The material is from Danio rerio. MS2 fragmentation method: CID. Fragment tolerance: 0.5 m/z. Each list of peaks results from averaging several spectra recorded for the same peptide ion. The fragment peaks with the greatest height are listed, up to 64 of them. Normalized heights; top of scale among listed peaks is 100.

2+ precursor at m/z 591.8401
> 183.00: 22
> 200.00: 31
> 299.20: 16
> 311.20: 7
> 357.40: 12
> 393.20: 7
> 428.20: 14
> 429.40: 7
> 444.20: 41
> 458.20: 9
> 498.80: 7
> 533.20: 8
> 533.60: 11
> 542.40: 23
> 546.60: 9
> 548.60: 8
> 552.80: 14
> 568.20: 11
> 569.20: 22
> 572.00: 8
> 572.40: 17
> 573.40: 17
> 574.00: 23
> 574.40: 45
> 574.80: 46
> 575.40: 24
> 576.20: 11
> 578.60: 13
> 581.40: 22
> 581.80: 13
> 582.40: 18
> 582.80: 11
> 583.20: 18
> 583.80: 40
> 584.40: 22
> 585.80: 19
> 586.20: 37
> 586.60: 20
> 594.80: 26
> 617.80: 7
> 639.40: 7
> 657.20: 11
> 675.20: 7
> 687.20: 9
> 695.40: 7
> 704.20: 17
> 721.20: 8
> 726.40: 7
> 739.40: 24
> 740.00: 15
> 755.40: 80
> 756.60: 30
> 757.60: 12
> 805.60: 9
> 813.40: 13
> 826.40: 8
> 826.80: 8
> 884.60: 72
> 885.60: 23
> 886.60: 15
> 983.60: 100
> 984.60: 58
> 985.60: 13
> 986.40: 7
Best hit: AQVEPLTSPLK [99%]
Modified residues: none; Chemical formula: C53H91N13O17; Theoretical neutral mass: 1181.6656 Da; Share of listed intensity explained: 45%; Backbone bonds with an ion: 5 of 10
Ion assignments:
  183.00 b2-NH3
  200.00 b2
  299.20 b3
  357.40 y3
  428.20 b4
  444.20 y4
  583.80 parent-NH3^2
  721.20 b7-H2O
  739.40 b7
  755.40 y7
  756.60 y7 13C
  826.40 b8
  884.60 y8
  885.60 y8 13C
  983.60 y9
  984.60 y9 13C